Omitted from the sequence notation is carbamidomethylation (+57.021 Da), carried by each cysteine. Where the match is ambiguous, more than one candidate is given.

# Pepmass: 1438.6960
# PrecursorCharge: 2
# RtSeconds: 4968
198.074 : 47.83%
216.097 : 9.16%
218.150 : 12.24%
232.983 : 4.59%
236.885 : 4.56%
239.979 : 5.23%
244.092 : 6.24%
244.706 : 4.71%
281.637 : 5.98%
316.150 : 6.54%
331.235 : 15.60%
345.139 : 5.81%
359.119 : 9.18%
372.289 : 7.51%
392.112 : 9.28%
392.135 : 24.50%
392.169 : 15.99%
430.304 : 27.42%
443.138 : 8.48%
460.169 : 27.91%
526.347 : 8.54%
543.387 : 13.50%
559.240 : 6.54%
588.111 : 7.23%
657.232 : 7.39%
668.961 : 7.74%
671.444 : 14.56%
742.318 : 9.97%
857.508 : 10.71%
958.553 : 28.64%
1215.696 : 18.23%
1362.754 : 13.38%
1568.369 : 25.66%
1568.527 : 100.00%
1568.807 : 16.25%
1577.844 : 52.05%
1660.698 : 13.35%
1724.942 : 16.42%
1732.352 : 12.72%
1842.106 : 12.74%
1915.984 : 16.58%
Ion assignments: 218.150 y(2), 316.150 b(3), 331.235 y(3), 345.139 internal-TNE, 359.119 internal-NED, 430.304 y(4), 460.169 internal-TNED, 543.387 y(5), 559.240 b(5), 657.232 b(6)-NH3, 671.444 y(6), 857.508 y(8), 958.553 y(9), 1215.696 y(12), 1362.754 y(13), 1577.844 y(15), 1724.942 y(16)
Peptide: DVTNEDLSDYFSQFGTVTDAQIVIAK
Reliability: 99%
Competing matches: none found
Theoretical neutral mass: 2875.3763 Da | Cleavages seen: 13 of 25 | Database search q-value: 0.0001 | Protein match: Putative heterogeneous nuclear ribonucleoprotein (A0A3Q0KF16) | Protein's organism: Schistosoma mansoni | Residues whose order the peaks leave open: D1-T3, N4-E5, D6-Y10, S12-Q13, G15-V17, D19-A20, A25-K26

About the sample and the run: Material from Schistosoma mansoni was analysed. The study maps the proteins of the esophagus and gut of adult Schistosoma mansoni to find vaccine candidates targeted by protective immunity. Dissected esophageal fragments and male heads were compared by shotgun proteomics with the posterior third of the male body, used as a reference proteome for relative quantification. The sample: material: esophageal fragment; time: adult, 45 days after mouse infection. Enzyme used for proteolysis: trypsin.